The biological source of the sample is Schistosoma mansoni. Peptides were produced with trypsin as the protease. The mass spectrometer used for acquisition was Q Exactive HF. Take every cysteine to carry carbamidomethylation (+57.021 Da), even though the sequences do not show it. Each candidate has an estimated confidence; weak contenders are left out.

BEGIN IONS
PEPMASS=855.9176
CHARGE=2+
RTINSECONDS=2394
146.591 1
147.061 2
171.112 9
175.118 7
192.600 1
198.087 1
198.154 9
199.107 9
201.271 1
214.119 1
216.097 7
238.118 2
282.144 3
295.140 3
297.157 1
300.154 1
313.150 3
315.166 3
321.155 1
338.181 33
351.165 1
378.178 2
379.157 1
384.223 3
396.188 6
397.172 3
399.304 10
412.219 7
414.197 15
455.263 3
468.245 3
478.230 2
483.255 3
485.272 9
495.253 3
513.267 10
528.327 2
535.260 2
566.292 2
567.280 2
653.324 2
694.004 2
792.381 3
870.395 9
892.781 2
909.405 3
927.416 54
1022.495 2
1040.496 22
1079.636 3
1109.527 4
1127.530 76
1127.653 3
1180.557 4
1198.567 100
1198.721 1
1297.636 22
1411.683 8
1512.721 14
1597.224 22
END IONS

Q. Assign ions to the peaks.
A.
175.118	y1
338.181	y2
870.395	y7
927.416	y8
1040.496	y9
1127.530	y10
1198.567	y11
1297.636	y12
1411.683	y13
1512.721	y14
199.107	b2
300.154	b3
414.197	b4
513.267	b5
321.155	y2-NH3
909.405	y8-H2O
1022.495	y9-H2O
1109.527	y10-H2O
1180.557	y11-H2O
282.144	b3-H2O
396.188	b4-H2O
397.172	b4-NH3
495.253	b5-H2O
566.292	b6-H2O
567.280	b6-NH3
653.324	b7-H2O
171.112	a2
485.272	a5
198.087	int(TN-H2O)
214.119	int(NV)
216.097	int(TN)
295.140	int(PTN-H2O)
297.157	int(TNV-H2O)
313.150	int(PTN)
315.166	int(TNV)
412.219	int(PTNV)
483.255	int(PTNVA)

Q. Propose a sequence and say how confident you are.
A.
1) TPTNVASIGTQTSDYR, 0.99

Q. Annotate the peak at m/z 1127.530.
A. The ion at m/z 1127.530 is y10, corresponding to the last 10 residues (SIGTQTSDYR), charge 1+.

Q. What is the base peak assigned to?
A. Identity of m/z 1198.567: y11 - the last 11 residues (ASIGTQTSDYR), charge 1+.